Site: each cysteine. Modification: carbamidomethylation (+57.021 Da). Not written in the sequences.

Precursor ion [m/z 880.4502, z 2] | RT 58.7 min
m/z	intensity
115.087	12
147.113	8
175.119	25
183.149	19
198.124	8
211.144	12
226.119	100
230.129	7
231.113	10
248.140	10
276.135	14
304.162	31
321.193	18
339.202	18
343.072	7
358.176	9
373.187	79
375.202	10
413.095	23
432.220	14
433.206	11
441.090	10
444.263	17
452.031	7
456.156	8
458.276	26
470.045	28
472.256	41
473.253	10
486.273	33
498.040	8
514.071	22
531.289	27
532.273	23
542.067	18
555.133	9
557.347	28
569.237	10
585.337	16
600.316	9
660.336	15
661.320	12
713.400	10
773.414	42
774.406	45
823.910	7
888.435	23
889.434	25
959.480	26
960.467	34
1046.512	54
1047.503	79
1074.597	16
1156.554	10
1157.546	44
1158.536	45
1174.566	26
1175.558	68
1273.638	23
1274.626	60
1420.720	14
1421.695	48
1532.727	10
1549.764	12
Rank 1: LPQFVQSADLEVQ[+0.9840]ER [moderate]; or LPQFVQ[+0.9840]SADLEVQER [very weak]
Taxon: Homo sapiens | Measured neutral mass: 1758.886 Da
Interpreted peaks (best match):
175.12	y1
304.16	y2
433.21	y3
532.27	y4
661.32	y5
774.41	y6
889.43	y7
960.47	y8
1047.50	y9
1175.56	y10
1274.63	y11
1421.70	y12
1549.76	y13
823.91	y14²⁺
211.14	b2
339.20	b3
486.27	b4
585.34	b5
713.40	b6
1157.55	y10-H2O
1158.54	y10-NH3
1532.73	y13-NH3
321.19	b3-H2O
183.15	a2
458.28	a4
557.35	a5
198.12	internal PQ-CO
226.12	internal PQ
248.14	internal QF-CO
276.14	internal QF
373.19	internal PQF
375.20	internal QFV
472.26	internal PQFV
600.32	internal PQFVQ

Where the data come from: The sample was prepared from Homo sapiens. The protease here was trypsin. Frag. method: HCD.